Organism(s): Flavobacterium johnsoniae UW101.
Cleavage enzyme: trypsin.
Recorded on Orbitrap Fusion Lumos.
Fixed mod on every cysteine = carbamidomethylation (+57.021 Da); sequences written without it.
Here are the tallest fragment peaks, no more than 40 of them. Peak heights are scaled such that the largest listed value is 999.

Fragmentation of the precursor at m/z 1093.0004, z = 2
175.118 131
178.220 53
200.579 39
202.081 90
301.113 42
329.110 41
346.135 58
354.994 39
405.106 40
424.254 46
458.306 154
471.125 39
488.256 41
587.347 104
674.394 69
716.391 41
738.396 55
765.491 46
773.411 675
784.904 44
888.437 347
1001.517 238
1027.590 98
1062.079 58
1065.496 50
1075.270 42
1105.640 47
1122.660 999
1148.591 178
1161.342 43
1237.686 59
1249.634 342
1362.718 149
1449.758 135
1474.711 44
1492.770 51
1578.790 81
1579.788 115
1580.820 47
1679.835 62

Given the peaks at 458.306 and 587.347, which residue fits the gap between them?
gap=129.041; residue=glutamate (E); residue mass=129.043

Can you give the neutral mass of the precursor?
2183.986 Da, where the mass equals 2 times (m/z − 1.00728).

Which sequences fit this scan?
NSGSCTSEITFLDGEEGILR
P(correct): 98%

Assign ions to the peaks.
y1+ at 175.12 | b2+ at 202.08 | b4-NH3+ at 329.11 | b4+ at 346.14 | y4+ at 458.31 | y5+ at 587.35 | y6+ at 716.39 | y7+ at 773.41 | y8+ at 888.44 | y9+ at 1001.52 | y10+ at 1148.59 | y11+ at 1249.63 | y12+ at 1362.72 | y14+ at 1578.79 | y14+ M+1 at 1579.79 | y15+ at 1679.84

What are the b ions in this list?
b2 and b4.

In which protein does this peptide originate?
Citrate synthase (Fjoh_0367, A5FN11), residues 48 to 67.

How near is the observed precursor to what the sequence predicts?
Theory gives m/z 1093.0075; the error is then -6.5 ppm.